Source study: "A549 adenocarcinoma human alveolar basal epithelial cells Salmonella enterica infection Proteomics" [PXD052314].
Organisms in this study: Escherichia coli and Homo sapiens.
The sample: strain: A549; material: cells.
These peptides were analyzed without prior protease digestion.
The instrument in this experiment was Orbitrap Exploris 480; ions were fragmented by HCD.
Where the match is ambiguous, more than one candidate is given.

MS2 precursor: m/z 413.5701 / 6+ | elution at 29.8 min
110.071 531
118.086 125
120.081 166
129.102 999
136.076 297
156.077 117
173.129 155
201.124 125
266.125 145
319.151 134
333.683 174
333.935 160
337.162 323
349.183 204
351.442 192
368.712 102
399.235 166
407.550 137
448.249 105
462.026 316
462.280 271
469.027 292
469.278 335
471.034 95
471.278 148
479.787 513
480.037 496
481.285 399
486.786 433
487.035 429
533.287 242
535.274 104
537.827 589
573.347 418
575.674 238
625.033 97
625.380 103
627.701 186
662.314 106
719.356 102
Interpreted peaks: 349.183 [y3 +SRS], 448.249 [y4 +V], 481.285 [y8^2], 537.827 [y9^2 +L], 573.347 [y10^2 +A], 575.674 [y15^3], 627.701 [y17^3 +GV], 266.125 [b2 +HQ], 337.162 [b3 +A], 319.151 [b3-H2O], 110.071 [Imm-H]
Shortlist:
  HQAMKGVGTRHKALIRIMVSRS | good, 90%
Chemical formula: C105H186N38O27S2; Calculated monoisotopic mass: 2475.3791 Da; Precursor mass error: -0.9 ppm; Bonds covered: 9 of 21; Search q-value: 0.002; Taxon: Homo sapiens; Observed mass: 2475.377 Da; Order not shown by the fragments: H1-Q2, M4-K5, G6-V7, G8-K12, I15-M18, S20-S22